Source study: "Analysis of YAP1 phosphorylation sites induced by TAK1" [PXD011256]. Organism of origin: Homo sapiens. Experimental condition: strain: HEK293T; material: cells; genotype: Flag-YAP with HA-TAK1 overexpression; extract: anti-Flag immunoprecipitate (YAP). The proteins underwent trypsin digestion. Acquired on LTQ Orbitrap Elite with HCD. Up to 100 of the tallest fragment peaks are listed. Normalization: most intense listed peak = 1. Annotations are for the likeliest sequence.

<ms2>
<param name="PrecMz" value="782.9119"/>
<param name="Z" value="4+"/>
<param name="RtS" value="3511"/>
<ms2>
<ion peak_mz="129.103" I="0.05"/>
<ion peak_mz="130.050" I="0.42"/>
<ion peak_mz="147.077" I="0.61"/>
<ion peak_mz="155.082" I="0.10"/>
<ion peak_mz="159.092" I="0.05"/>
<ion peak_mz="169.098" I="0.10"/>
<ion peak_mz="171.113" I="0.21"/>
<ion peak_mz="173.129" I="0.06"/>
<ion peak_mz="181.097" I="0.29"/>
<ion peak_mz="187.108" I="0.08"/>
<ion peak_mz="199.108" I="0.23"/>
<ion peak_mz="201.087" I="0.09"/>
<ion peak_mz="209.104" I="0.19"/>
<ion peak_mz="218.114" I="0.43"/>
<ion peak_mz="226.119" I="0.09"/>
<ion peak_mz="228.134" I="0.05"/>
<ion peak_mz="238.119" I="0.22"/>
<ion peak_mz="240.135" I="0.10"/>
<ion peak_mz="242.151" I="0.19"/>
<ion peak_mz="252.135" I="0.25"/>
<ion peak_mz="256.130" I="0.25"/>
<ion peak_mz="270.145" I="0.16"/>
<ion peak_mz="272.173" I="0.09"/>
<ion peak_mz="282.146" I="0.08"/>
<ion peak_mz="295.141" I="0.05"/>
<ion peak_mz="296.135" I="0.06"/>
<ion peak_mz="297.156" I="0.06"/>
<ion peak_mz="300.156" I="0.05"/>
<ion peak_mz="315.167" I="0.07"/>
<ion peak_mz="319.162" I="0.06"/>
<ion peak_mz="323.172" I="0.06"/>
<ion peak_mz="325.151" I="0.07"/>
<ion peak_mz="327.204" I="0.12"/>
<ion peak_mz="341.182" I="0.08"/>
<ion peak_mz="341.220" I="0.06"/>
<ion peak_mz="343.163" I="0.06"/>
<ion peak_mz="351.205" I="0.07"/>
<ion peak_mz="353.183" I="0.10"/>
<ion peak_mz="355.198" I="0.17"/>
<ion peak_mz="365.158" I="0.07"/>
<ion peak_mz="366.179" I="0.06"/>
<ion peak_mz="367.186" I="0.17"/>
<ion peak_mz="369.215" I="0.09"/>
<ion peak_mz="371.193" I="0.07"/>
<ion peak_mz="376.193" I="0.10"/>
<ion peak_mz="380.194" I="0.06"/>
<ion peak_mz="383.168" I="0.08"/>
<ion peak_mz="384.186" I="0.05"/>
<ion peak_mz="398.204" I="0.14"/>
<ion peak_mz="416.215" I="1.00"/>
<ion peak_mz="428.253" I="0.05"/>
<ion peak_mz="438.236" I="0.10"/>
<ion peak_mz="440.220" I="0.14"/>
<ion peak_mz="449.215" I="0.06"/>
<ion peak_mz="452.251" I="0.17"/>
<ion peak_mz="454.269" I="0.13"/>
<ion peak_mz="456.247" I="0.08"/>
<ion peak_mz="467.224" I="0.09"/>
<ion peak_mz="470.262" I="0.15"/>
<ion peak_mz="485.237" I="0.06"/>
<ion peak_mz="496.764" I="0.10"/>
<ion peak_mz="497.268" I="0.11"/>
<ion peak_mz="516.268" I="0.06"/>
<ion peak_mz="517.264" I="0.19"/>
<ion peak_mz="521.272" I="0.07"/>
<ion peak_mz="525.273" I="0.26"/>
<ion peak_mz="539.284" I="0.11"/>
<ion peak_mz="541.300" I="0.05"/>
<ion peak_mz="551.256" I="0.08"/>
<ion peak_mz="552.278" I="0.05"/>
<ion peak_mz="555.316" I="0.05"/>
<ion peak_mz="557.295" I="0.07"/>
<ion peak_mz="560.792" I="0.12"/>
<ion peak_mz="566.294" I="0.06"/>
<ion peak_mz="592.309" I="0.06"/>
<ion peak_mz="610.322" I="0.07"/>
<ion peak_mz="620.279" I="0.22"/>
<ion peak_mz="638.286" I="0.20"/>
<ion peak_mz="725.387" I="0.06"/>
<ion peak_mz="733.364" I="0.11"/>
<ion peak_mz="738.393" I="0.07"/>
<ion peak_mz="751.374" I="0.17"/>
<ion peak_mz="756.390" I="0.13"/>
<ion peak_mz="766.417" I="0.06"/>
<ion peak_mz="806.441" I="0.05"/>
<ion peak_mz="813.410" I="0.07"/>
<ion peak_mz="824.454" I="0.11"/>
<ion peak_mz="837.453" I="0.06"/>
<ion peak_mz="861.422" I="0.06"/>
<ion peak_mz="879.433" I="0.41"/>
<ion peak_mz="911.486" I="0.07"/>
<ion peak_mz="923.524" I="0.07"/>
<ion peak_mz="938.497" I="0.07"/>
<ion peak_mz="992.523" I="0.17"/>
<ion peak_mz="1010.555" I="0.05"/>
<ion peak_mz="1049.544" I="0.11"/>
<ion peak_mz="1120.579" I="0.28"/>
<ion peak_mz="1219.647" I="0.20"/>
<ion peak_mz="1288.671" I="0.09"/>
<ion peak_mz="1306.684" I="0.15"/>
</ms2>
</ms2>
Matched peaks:
  147.077 y1 +Q
  218.114 y2 +A
  319.162 y3 +T
  416.215 y4 +P
  517.264 y5 +T
  756.390 y8 +PAA
  813.410 y9 +G
  209.104 b2 +AH
  296.135 b3 +S
  383.168 b4 +S
  551.256 b6 +PA
  638.286 b7 +S
  751.374 b8 +L
  376.193 b8++
  879.433 b9 +Q
  440.220 b9++
  992.523 b10 +L
  496.764 b10++
  1049.544 b11 +G
  525.273 b11++
  1120.579 b12 +A
  560.792 b12++
  1219.647 b13 +V
  610.322 b13++
  1306.684 b14 +S
  130.050 y1-NH3
  201.087 y2-NH3
  398.204 y4-H2O
  365.158 b4-H2O
  620.279 b7-H2O
  733.364 b8-H2O
  367.186 b8-H2O++
  861.422 b9-H2O
  516.268 b11-H2O++
  552.278 b12-NH3++
  1288.671 b14-H2O
  155.082 internal-PG
  169.098 internal-PA
  171.113 internal-LG
  181.097 internal-TP-H2O
  187.108 internal-VS
  199.108 internal-TP
  226.119 internal-GPA
  228.134 internal-GAV
  238.119 internal-SPA-H2O
  240.135 internal-PAA
  242.151 internal-LQ
  252.135 internal-ATP-H2O
  256.130 internal-SPA
  270.145 internal-ATP
  282.146 internal-TPT-H2O
  297.156 internal-GPAA
  300.156 internal-TPT
  315.167 internal-GAVS
  341.182 internal-VSPG
  341.220 internal-LGAV
  343.163 internal-SSPA
  355.198 internal-AVSP
  369.215 internal-PASL
  371.193 internal-ATPT
  438.236 internal-PAATP
  454.269 internal-PTGVV
  470.262 internal-PGTLT
  539.284 internal-PAATPT
  541.300 internal-PTGVVS
  497.268 b10++ 13C
Candidate: AHSSPASLQLGAVSPGTLTPTGVVSGPAATPTAQ
Certainty: 99%
Lower-ranked matches: none found
Modified residues: none
Formula: C135H222N38O47
Precursor error: +1.1 ppm
Backbone bonds with an ion: 19 of 33
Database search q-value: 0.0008
Protein's organism: Homo sapiens
Cleavage: one end was not made by the enzyme
Order taken from the database: A1-H2, P5-A6, P15-S25, P27-A29